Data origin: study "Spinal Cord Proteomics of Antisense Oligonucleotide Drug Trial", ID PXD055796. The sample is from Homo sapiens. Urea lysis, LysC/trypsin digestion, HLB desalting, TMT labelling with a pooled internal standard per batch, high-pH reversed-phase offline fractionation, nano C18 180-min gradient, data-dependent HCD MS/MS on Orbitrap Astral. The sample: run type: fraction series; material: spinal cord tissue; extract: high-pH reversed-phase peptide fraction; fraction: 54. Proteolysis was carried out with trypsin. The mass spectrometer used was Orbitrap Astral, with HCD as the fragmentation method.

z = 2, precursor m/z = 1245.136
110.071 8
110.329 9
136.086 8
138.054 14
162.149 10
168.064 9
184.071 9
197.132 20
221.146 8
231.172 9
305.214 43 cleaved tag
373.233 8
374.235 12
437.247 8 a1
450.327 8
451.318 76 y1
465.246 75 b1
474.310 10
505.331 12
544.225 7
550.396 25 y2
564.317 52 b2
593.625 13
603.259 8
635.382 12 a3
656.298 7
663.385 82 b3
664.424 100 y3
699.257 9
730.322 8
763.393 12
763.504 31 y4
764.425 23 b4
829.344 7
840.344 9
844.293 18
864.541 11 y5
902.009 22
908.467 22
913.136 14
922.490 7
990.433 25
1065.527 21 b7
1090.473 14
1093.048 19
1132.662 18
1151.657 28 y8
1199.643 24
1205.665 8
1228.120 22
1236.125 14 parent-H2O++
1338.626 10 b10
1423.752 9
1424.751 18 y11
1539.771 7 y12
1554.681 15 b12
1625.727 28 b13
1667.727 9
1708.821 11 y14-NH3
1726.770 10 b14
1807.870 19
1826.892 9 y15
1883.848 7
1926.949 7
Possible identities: {"[TMTpro]-C[Carbamidomethyl]VVTGEDGSESEATVNVK[TMTpro]": "very high"}
PTMs: a TMTpro tag on the N-terminus, carbamidomethylation on C1 and a TMTpro tag on K18 | Explained intensity: 59% | Backbone bonds with an ion: 13 of 17 | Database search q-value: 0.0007 | Residues the ladder does not order: G5-E6, G8-E10, S11-E12